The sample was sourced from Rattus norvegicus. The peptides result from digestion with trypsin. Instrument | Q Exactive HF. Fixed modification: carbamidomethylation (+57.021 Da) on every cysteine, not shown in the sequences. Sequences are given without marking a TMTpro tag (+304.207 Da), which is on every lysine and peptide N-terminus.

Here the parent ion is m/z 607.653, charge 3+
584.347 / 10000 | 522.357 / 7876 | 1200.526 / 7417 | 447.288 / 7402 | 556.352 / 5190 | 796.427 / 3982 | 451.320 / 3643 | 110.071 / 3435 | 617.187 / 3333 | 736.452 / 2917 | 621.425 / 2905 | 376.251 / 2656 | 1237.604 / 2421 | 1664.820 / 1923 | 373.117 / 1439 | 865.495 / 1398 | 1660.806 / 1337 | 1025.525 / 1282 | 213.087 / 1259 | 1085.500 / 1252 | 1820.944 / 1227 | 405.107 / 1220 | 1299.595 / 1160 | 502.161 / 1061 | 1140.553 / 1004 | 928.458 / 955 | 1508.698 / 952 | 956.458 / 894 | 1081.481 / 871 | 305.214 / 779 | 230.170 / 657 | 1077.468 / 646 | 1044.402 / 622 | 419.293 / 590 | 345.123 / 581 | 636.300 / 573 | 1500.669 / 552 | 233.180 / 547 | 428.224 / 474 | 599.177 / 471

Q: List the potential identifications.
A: AAHPDCEDVAK
Estimated confidence: very high, 99%

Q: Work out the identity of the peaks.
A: {"110.07": "immonium H", "213.09": "int PD", "305.21": "tag ion", "373.12": "int PDC", "376.25": "b1", "405.11": "int DCE", "419.29": "a2", "447.29": "b2", "451.32": "y1", "502.16": "int PDCE", "522.36": "y2", "556.35": "a3", "584.35": "b3", "617.19": "int PDCED", "621.43": "y3", "736.45": "y4", "796.43": "b5", "865.50": "y5", "928.46": "a6", "956.46": "b6", "1025.53": "y6", "1085.50": "b7", "1140.55": "y7", "1200.53": "b8", "1237.60": "y8", "1299.60": "b9", "1820.94": "precursor"}

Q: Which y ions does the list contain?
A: y1, y2, y3, y4, y5, y6, y7 and y8.

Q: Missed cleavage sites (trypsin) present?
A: The peptide contains none.